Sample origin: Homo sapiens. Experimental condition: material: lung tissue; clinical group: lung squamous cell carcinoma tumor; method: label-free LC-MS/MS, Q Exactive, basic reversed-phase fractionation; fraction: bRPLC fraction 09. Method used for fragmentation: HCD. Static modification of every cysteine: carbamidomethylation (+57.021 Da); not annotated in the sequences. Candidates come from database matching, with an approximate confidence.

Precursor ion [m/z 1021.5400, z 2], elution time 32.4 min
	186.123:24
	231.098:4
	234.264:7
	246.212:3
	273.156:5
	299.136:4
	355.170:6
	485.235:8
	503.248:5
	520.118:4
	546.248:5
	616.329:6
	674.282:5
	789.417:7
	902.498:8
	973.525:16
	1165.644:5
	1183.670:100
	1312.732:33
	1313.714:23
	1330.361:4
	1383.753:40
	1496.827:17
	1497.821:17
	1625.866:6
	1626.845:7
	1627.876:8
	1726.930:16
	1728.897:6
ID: [Carbamyl]-SGKTELAEPIAIRPTSETV
Confidence: secure, 98%
Not ruled out: none close
Elemental formula: C87H148N24O32
Monoisotopic mass: 2041.0691 Da
Precursor mass error: -1.8 ppm
Explained intensity: 76%
Bonds covered: 9 of 18
From protein: Bifunctional glutamate/proline--tRNA ligase (EPRS1, P07814)
Order taken from the database: S1-K3, P9-I10, R13-V19
Fragment ions: int. GK 186.123 | int. TE 231.098 | b(3)-NH3+ 299.136 | b(5)+ 546.248 | y(7)+ 789.417 | y(8)+ 902.498 | y(9)+ 973.525 | y(11)-H2O+ 1165.644 | y(11)+ 1183.670 | y(12)+ 1312.732 | y(13)+ 1383.753 | y(14)+ 1496.827 | y(14)+ iso1 1497.821 | y(15)+ 1625.866 | y(16)+ 1726.930